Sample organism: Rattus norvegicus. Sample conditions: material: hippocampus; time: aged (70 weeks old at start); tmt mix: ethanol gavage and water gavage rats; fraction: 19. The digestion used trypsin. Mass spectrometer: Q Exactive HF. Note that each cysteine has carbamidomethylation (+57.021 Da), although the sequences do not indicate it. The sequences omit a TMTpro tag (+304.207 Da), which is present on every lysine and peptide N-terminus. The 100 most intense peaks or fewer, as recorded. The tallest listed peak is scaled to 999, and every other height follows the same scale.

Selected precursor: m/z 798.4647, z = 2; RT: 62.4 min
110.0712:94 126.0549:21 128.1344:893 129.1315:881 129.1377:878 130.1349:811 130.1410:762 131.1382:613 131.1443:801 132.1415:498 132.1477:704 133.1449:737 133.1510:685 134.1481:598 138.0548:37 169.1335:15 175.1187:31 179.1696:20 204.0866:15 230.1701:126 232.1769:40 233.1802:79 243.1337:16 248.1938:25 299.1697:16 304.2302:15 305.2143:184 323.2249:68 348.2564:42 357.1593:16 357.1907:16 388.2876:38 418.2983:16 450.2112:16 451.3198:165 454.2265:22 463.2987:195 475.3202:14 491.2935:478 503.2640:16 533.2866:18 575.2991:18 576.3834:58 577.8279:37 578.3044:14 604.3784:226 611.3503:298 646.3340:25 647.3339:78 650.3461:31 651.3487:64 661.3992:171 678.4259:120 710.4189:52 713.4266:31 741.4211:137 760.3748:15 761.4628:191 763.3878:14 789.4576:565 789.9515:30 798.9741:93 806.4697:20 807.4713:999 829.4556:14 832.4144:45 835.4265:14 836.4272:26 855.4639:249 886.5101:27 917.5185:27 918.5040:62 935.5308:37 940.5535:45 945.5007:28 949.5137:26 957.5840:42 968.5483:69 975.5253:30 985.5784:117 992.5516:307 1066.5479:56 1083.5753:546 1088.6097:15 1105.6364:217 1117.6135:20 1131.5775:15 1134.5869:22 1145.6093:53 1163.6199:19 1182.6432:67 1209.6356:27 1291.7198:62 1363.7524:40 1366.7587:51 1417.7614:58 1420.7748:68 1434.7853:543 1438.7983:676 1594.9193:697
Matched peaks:
* 128.1344 = tag reporter
* 129.1315 = tag reporter
* 129.1377 = tag reporter
* 130.1349 = tag reporter
* 130.1410 = tag reporter
* 131.1382 = tag reporter
* 131.1443 = tag reporter
* 132.1415 = tag reporter
* 132.1477 = tag reporter
* 133.1449 = tag reporter
* 133.1510 = tag reporter
* 134.1481 = tag reporter
* 299.1697 = int IGQ
* 305.2143 = tag ion
* 357.1593 = int PVC
* 451.3198 = y1+
* 463.2987 = a1+
* 491.2935 = b1+
* 576.3834 = a2+
* 604.3784 = b2+
* 611.3503 = y2+
* 661.3992 = b3+
* 710.4189 = y3+
* 761.4628 = a4+
* 789.4576 = b4+
* 807.4713 = y4+
* 886.5101 = b5+
* 918.5040 = y5-NH3+
* 935.5308 = y5+
* 957.5840 = a6+
* 968.5483 = b6-NH3+
* 975.5253 = y6-NH3+
* 985.5784 = b6+
* 992.5516 = y6+
* 1088.6097 = y7-NH3+
* 1105.6364 = y7+
* 1117.6135 = a7+
* 1145.6093 = b7+
Sequence: WIGQPVCK - almost certain, 99%
Modified residues: only the fixed ones; Chemical formula: C61[13C]14H120N14[15N]4O17S; Explained intensity: 73%; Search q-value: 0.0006; Precursor neutral mass: 1594.915 Da; Order taken from the database: none